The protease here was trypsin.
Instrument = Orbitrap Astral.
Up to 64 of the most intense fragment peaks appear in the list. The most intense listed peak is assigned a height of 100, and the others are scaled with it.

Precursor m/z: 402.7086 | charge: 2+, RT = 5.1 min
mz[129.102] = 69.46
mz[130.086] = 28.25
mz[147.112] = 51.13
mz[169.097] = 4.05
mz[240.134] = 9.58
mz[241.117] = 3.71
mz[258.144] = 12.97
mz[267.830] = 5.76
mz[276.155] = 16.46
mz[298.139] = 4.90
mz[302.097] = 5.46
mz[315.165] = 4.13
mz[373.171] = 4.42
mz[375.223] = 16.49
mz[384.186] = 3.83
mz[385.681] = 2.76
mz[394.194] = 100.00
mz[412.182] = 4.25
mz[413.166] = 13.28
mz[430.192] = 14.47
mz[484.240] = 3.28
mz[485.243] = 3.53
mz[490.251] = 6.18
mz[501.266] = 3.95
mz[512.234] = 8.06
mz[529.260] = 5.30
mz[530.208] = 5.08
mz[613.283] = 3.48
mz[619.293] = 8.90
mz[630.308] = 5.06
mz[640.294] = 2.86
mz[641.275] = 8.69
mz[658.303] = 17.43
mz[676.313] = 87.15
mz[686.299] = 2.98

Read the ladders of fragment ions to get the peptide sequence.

Taking the precursor at m/z 402.7086 with its charge of 2+, we get a neutral mass of 803.403 Da.

y ions read from the C-terminal end; the starting point is water plus a proton (19.018):
y1 147.112: +128.094 = K
y2 276.155: +129.043 = E
y3 375.223: +99.068 = V
y4 490.251: +115.028 = D
y5 619.293: +129.042 = E
y6 676.313: +57.020 = G
The last y ion falls 128.10 short of MH+, which corresponds to K

Series: b; read from: N-terminus; start: a proton (1.007):
b? 315.165: +314.158 = a gap (could be K + W, or Q + W, in either order)
b? 430.192: +115.027 = D
b? 529.260: +99.068 = V
b? 658.303: +129.043 = E
Difference between MH+ less water and the last b ion: 128.10 = K

So the match is KGEDVEK, and its mass works out to 803.402 Da.

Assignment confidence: 99%
Assigned peaks: y1-H2O = 129.10; y1-NH3 = 130.09; y1 = 147.11; b2-NH3 = 169.10; y2-H2O = 258.14; y2 = 276.16; b3-NH3 = 298.14; int. GED = 302.10; b3 = 315.17; y3 = 375.22; parent-NH3^2+ = 394.19; b4-H2O = 412.18; b4-NH3 = 413.17; b4 = 430.19; y4 = 490.25; a5 = 501.27; b5-NH3 = 512.23; b5 = 529.26; y5 = 619.29; a6 = 630.31; b6-H2O = 640.29; b6-NH3 = 641.28; b6 = 658.30; y6 = 676.31